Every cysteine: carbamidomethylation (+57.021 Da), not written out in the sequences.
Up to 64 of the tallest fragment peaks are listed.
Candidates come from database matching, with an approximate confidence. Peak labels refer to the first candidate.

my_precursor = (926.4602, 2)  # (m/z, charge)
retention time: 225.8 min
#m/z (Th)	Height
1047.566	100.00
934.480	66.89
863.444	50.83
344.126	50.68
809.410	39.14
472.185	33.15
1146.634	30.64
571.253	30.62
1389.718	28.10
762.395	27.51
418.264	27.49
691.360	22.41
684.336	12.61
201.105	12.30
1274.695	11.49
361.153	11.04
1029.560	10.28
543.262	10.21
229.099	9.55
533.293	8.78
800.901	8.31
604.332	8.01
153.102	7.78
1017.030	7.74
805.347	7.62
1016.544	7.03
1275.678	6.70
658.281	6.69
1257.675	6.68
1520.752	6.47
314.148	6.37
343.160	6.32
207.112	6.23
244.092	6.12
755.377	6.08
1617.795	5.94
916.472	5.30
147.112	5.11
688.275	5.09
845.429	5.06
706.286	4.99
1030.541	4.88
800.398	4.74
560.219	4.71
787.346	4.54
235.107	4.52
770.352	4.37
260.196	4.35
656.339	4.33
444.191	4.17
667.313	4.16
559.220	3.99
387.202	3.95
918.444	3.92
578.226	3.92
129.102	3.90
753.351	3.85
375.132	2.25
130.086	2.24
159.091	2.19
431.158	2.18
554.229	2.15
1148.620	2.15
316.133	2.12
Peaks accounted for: 147.112 -> y1 +K, 260.196 -> y2 +I, 418.264 -> y4 +GT, 533.293 -> y5 +D, 604.332 -> y6 +A, 691.360 -> y7 +S, 762.395 -> y8 +A, 863.444 -> y9 +T, 934.480 -> y10 +A, 1047.566 -> y11 +L, 1146.634 -> y12 +V, 1274.695 -> y13 +Q, 1389.718 -> y14 +D, 1520.752 -> y15 +M, 1617.795 -> y16 +P, 809.410 -> y16++, 235.107 -> b2 +FS, 578.226 -> b5 +PMD, 706.286 -> b6 +Q, 805.347 -> b7 +V, 918.444 -> b8 +L, 129.102 -> y1-H2O, 130.086 -> y1-NH3, 845.429 -> y9-H2O, 916.472 -> y10-H2O, 1029.560 -> y11-H2O, 1030.541 -> y11-NH3, 1257.675 -> y13-NH3, 800.398 -> y16-H2O++, 800.901 -> y16-NH3++, 314.148 -> b3-H2O, 560.219 -> b5-H2O, 688.275 -> b6-H2O, 787.346 -> b7-H2O, 207.112 -> a2, 201.105 -> internal PM-CO, 229.099 -> internal PM, 244.092 -> internal DQ, 316.133 -> internal SPM, 343.160 -> internal DQV, 344.126 -> internal PMD, 375.132 -> internal MDQ, 431.158 -> internal SPMD, 472.185 -> internal PMDQ, 571.253 -> internal PMDQV, 684.336 -> internal PMDQVL
Best candidate: FSPMDQVLATASADGTIK
Match confidence: 99%
PTMs: none
Molecular formula: C80H130N20O28S
Theoretical neutral mass: 1850.9084 Da
Intensity explained: 88%
Backbone bonds with an ion: 15 of 17
Species: Homo sapiens
Order not fixed by the main ion series: F1-S2, G15-T16

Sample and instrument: Sample: Homo sapiens. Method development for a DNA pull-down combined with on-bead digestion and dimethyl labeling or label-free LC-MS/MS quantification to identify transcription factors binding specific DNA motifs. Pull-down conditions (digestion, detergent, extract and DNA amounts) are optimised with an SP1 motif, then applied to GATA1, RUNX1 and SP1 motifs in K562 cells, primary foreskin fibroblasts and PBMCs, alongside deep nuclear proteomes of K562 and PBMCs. Recorded for this sample: strain: K562; treatment: none (nuclear proteome); extract: nuclear extract, FASP digest; method: label-free, SAX fractionation; fraction: SAX pH 8. Precursors were fragmented using HCD.